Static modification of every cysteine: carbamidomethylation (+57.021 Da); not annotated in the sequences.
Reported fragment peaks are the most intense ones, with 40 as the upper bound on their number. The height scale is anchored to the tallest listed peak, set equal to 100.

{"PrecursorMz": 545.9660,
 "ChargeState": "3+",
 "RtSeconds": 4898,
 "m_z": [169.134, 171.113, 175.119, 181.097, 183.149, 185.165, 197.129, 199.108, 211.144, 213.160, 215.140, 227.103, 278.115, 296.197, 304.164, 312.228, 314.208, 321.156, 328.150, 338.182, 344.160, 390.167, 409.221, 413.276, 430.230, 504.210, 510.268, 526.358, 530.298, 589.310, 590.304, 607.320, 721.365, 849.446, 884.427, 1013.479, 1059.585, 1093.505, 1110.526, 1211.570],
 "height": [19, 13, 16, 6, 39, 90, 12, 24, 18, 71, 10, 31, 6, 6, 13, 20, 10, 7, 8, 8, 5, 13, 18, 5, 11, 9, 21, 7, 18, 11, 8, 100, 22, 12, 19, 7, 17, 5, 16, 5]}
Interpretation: IVVITPEYNPTAYR [0.99]
Monoisotopic mass: 1634.8668 Da
Error: +5.7 ppm
Measured neutral mass: 1634.876 Da
Order taken from the database: I1-V2
Ion assignments:
m/z 171.113: internal TP-CO
m/z 175.119: y1
m/z 181.097: internal TP-H2O
m/z 185.165: a2
m/z 197.129: internal IT-H2O
m/z 199.108: internal TP
m/z 213.160: b2
m/z 215.140: internal IT
m/z 227.103: internal PE
m/z 278.115: internal YN
m/z 296.197: internal VIT-H2O
m/z 304.164: y5 2+
m/z 312.228: b3
m/z 314.208: internal VIT
m/z 321.156: y2-NH3
m/z 328.150: internal TPE
m/z 338.182: y2
m/z 390.167: internal PEY
m/z 409.221: y3
m/z 413.276: internal VVIT
m/z 504.210: internal PEYN
m/z 510.268: y4
m/z 526.358: b5
m/z 589.310: y5-H2O
m/z 607.320: y5
m/z 721.365: y6
m/z 884.427: y7
m/z 1013.479: y8
m/z 1093.505: y9-NH3
m/z 1110.526: y9
m/z 1211.570: y10

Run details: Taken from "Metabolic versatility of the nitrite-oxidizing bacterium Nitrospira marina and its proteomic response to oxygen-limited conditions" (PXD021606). Derived from Nitrospira marina Nb-295. The sample: strain: Nb-295; material: cells. Digestion protease: trypsin. Recorded on Q Exactive.